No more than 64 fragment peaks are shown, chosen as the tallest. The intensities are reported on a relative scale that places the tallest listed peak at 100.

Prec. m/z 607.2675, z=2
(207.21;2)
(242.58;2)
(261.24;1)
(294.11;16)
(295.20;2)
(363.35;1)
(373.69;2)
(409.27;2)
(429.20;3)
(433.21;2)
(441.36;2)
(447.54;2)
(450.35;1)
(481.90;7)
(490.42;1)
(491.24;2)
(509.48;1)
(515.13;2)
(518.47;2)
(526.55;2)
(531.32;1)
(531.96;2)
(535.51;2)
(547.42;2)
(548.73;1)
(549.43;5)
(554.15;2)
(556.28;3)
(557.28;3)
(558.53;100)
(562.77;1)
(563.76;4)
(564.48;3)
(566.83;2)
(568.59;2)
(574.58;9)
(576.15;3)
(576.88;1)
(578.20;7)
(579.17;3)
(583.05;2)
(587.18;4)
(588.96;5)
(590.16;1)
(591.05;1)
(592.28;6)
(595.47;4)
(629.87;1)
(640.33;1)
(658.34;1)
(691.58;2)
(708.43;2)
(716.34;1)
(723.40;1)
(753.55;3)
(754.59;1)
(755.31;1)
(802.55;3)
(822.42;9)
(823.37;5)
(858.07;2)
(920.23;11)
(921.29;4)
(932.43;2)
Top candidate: SFQKS[+79.9663]FDFK
Match confidence: 0.99
Competing matches: none
Mods: phosphorylation on S5
Chemical formula: C54H77N12O18P
Theoretical neutral mass: 1212.5216 Da
Error: -1.0 ppm
Explained intensity: 53%
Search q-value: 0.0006
Observed mass: 1212.520 Da
Labelled peaks:
(207.21;2) [none]
(242.58;2) [none]
(261.24;1) [none]
(294.11;16) [y2]
(295.20;2) [none]
(363.35;1) [none]
(373.69;2) [none]
(409.27;2) [none]
(429.20;3) [none]
(433.21;2) [none]
(441.36;2) [none]
(447.54;2) [none]
(450.35;1) [none]
(481.90;7) [none]
(490.42;1) [none]
(491.24;2) [none]
(509.48;1) [none]
(515.13;2) [none]
(518.47;2) [none]
(526.55;2) [none]
(531.32;1) [none]
(531.96;2) [none]
(535.51;2) [none]
(547.42;2) [none]
(548.73;1) [none]
(549.43;5) [none]
(554.15;2) [none]
(556.28;3) [y4]
(557.28;3) [none]
(558.53;100) [precursor-H3PO4^2]
(562.77;1) [none]
(563.76;4) [y8^2]
(564.48;3) [none]
(566.83;2) [none]
(568.59;2) [none]
(574.58;9) [none]
(576.15;3) [none]
(576.88;1) [none]
(578.20;7) [none]
(579.17;3) [none]
(583.05;2) [none]
(587.18;4) [none]
(588.96;5) [none]
(590.16;1) [none]
(591.05;1) [none]
(592.28;6) [none]
(595.47;4) [none]
(629.87;1) [none]
(640.33;1) [none]
(658.34;1) [none]
(691.58;2) [none]
(708.43;2) [none]
(716.34;1) [none]
(723.40;1) [none]
(753.55;3) [none]
(754.59;1) [none]
(755.31;1) [none]
(802.55;3) [none]
(822.42;9) [b7-H3PO4]
(823.37;5) [b7-H3PO4 13C]
(858.07;2) [none]
(920.23;11) [b7]
(921.29;4) [b7 13C]
(932.43;2) [none]

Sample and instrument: Taxon: Arabidopsis thaliana. Conditions of this sample: material: guard cell protoplasts; extract: phosphopeptide enrichment (HAMMOC titania). Cleavage enzyme: trypsin. MS used: LTQ Orbitrap. Low-resolution MS/MS; allow 0.5 m/z on fragment masses.